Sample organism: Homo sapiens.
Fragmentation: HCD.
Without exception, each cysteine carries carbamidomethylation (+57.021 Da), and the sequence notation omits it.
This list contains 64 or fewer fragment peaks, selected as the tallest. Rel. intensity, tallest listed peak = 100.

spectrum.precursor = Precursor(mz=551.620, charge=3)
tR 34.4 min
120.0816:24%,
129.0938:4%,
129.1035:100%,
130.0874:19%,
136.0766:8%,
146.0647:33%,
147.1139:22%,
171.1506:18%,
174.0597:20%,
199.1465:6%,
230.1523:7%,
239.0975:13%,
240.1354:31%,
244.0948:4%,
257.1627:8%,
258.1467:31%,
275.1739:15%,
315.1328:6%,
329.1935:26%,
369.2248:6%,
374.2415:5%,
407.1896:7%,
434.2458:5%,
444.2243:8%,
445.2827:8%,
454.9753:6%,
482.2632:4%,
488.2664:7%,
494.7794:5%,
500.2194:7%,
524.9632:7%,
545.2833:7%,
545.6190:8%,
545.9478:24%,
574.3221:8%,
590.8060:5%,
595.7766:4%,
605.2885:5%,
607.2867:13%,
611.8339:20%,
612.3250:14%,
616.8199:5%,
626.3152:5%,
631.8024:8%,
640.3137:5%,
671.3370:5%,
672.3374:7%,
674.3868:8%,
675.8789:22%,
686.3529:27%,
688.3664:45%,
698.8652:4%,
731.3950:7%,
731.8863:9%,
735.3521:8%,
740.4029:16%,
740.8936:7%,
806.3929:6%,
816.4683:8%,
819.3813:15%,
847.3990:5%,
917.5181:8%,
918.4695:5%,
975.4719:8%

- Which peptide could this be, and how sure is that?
  [Acetyl]-MEKSFATKNEAVQK
Posterior probability: 99%
Lower-ranked matches: none

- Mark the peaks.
  129.1035 (y1-H2O); 688.3664 (y6); 146.0647 (a1); 258.1467 (y2-NH3); 120.0816 (imm(F)); 545.9478 (p-NH3^3); 147.1139 (y1); 675.8789 (y12^2); 611.8339 (y11^2); 174.0597 (b1); 130.0874 (y1-NH3); 740.4029 (y13^2); 275.1739 (y2); 819.3813 (b7-H2O); 731.8863 (y13-NH3^2); 257.1627 (y2-H2O); 574.3221 (y5); 545.6190 (p-H2O^3); 631.8024 (b11-NH3^2); 816.4683 (y7); 445.2827 (y4); 917.5181 (y8); 230.1523 (internal TK); 731.3950 (y13-H2O^2); 500.2194 (b4-H2O); 315.1328 (internal NEA); 374.2415 (y3); 434.2458 (internal KSFA); 671.3370 (y6-NH3); 494.7794 (y9^2); 640.3137 (b11^2); 595.7766 (b10-H2O^2); 244.0948 (internal NE)

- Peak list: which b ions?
  b1 and b11.

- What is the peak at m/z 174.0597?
  Ion: b1. m/z: 174.0597. Corresponds to the first residue (M), charge 1+.

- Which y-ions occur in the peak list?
  y1, y2, y3, y4, y5, y6, y7, y8, y9, y11, y12 and y13.

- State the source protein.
  DNA excision repair protein ERCC-6-like (ERCC6L, Q2NKX8), residues 832 to 845.